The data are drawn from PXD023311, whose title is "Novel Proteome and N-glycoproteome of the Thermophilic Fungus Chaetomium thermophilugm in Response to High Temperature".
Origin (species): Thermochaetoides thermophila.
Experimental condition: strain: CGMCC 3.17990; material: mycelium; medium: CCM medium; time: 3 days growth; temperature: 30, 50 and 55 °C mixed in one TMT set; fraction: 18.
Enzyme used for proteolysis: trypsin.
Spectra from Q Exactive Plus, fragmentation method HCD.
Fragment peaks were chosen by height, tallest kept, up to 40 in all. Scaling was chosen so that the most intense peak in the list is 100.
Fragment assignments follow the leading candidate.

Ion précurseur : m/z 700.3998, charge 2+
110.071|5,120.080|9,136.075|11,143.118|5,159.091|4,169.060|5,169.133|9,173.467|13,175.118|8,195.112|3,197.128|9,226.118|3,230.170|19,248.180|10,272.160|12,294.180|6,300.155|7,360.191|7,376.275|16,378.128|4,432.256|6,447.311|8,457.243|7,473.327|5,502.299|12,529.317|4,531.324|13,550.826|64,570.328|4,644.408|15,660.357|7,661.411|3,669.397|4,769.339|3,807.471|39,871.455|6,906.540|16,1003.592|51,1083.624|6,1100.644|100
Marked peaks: 175.118 y1 +R | 432.256 y4 +SVA | 531.324 y5 +V | 644.408 y6 +I | 807.471 y7 +Y | 906.540 y8 +V | 1003.592 y9 +P | 502.299 y9^2 | 1100.644 y10 +P | 550.826 y10^2 | 300.155 b3 +(+42.01)-SGL | 1083.624 y10-NH3 | 169.060 b2-H2O | 272.160 a3 | 169.133 PV-CO internal | 195.112 PP internal | 197.128 PV internal | 294.180 PPV internal | 360.191 PVY internal | 457.243 PPVY internal | 570.328 PPVYI internal | 669.397 PPVYIV internal | 136.075 imm(Y)
Candidate peptides:
#1 (+42.01)-SGLPPVYIVSVAR [secure, 99%]
Chemical formula: C65H106N16O18 | Calculated mass: 1398.7871 Da | Error: -1.5 ppm | Bond coverage: 8 of 12 | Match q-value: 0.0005 | Protein: acetyl-CoA C-acetyltransferase (CTHT_0054890, G0SBV1) | Species: Chaetomium thermophilum